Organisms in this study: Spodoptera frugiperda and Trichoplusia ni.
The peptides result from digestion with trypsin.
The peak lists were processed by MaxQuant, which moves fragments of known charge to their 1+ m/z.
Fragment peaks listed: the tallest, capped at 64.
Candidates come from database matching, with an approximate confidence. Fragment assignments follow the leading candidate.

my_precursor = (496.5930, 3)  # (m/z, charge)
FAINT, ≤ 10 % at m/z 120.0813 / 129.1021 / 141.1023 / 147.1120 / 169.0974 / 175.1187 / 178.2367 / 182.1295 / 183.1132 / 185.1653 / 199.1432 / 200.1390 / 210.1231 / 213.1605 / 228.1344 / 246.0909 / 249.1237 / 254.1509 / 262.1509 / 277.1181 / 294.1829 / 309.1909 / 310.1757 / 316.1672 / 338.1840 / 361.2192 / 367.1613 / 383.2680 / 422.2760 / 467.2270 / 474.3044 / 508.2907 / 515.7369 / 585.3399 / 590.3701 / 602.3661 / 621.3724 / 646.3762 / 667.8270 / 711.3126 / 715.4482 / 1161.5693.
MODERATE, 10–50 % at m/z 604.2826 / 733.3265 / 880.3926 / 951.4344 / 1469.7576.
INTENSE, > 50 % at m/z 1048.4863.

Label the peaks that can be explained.
mz,ion
175.1187,y(1) +R
338.1840,y(2) +Y
467.2270,y(3) +E
604.2826,y(4) +H
733.3265,y(5) +E
367.1613,y(5) 2+
880.3926,y(6) +F
951.4344,y(7) +A
1048.4863,y(8) +P
1161.5693,y(9) +I
228.1344,b(2) +QV
515.7369,y(8)-H2O 2+
210.1231,b(2)-H2O
309.1909,b(3)-H2O
310.1757,b(3)-NH3
422.2760,b(4)-H2O
590.3701,b(6)-H2O
200.1390,a(2)
141.1023,internal PA-CO
169.0974,internal PA
185.1653,internal VI-CO
199.1432,internal VV
213.1605,internal VI
249.1237,internal FE-CO
277.1181,internal FE
316.1672,internal PAF
711.3126,internal PAFEHE
120.0813,immonium F

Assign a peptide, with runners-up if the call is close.
QVVIPAFEHEYR (99%)

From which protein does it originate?
SFRICE_012399 (LOC118273402, A0A2H1WWZ0, Spodoptera frugiperda), residues 576 to 587 (not unique: other genes encoding it, 1).

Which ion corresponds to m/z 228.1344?
The peak at m/z 228.1344 is the ion b(2), which here means the first 2 residues (QV), charge 1+.

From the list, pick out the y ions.
y1, y2, y3, y4, y5, y6, y7, y8 and y9.